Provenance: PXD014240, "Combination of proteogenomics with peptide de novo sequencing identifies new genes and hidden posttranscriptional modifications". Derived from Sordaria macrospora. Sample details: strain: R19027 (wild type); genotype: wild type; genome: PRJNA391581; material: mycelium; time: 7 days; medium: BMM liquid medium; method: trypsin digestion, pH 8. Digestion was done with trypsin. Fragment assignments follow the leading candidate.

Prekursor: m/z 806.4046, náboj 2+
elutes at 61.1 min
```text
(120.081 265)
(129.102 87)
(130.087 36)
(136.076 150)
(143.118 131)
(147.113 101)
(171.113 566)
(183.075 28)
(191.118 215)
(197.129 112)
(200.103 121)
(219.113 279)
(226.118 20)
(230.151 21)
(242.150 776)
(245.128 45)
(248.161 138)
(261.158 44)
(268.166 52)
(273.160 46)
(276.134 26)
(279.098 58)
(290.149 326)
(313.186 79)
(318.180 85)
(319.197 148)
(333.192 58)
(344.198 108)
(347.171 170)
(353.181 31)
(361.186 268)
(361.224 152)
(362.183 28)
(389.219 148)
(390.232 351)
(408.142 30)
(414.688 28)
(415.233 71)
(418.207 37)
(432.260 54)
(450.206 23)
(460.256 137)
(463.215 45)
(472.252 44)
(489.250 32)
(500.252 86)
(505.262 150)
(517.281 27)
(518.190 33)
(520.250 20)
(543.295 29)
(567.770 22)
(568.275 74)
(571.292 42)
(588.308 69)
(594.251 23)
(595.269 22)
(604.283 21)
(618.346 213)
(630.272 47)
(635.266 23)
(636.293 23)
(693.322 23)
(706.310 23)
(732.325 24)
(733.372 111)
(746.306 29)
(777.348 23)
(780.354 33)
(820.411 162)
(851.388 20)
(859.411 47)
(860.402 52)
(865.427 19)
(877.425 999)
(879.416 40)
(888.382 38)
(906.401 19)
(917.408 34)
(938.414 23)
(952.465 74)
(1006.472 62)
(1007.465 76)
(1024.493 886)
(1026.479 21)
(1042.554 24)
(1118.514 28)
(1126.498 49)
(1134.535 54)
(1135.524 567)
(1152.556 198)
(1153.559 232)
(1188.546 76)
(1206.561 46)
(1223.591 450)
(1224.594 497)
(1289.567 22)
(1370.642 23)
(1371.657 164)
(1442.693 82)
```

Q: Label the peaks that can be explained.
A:
imm. F 120.081
y1-18 129.102
y1-17 130.087
a2 143.118
y1 147.113
b2 171.113
internal-AF-28 191.118
internal-AQ 200.103
internal-AF 219.113
y2-18 230.151
b3 242.150
y2 248.161
internal-QF 276.134
internal-AAF 290.149
y3 319.197
internal-FAQ 347.171
internal-AAFA 361.186
a4 361.224
b4 389.219
y4 390.232
internal-AFAQ 418.207
a5 432.260
b5 460.256
y5 505.262
y11-18^2 567.770
b6-17 571.292
b6 588.308
y6 618.346
y7 733.372
y8 820.411
y9-18 859.411
y9-17 860.402
y9 877.425
y10-17 1007.465
y10 1024.493
y11-18 1134.535
y11-17 1135.524
y11 1152.556
y11 isotope 1153.559
y12-17 1206.561
y12 1223.591
y12 isotope 1224.594

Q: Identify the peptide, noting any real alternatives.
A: VAAFAQFGSDLDAATK
Est. probability: 99%

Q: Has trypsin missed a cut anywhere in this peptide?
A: Missed sites: 0.

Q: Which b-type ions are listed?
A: b2, b3, b4, b5 and b6.

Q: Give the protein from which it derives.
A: ATP synthase subunit alpha (SMACR_05959, A0A8S8ZW40), residues 441 to 456.